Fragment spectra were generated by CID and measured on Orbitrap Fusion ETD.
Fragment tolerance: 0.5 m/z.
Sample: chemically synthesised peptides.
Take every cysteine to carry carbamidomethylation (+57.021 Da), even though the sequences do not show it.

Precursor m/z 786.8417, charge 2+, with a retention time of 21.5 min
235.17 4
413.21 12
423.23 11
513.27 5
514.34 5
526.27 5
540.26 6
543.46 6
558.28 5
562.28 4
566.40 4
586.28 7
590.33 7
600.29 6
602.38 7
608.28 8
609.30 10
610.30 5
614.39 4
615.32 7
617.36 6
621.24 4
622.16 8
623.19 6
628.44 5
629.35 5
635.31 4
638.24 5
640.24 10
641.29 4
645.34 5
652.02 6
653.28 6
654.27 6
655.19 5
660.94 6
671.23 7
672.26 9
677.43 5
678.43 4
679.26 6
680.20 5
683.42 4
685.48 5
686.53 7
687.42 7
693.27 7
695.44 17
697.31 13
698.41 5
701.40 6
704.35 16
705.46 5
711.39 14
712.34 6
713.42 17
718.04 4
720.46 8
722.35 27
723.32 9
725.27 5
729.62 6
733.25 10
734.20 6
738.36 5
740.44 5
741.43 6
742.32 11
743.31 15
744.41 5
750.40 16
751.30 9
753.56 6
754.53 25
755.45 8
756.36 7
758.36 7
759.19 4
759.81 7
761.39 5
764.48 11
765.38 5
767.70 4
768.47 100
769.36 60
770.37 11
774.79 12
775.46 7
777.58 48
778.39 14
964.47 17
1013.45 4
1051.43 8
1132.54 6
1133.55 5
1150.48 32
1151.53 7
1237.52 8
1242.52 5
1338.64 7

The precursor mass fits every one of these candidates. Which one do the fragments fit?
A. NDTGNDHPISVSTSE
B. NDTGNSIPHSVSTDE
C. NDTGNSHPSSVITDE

A fits best.

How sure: near certain, 99%
Annotated peaks:
777.58 → precursor-H2O 2+
1150.48 → b11
722.35 → y7
713.42 → b14 2+
964.47 → b9
704.35 → y7-H2O
423.23 → y4
609.30 → y6
672.26 → y13 2+
723.32 → y7 iso1
1051.43 → b10
1237.52 → b12
1338.64 → b13
1151.53 → b11 iso1
1132.54 → b11-H2O
600.29 → b6-NH3
617.36 → b6
1242.52 → y12
610.30 → y6 iso1
705.46 → y7-H2O iso1
235.17 → y2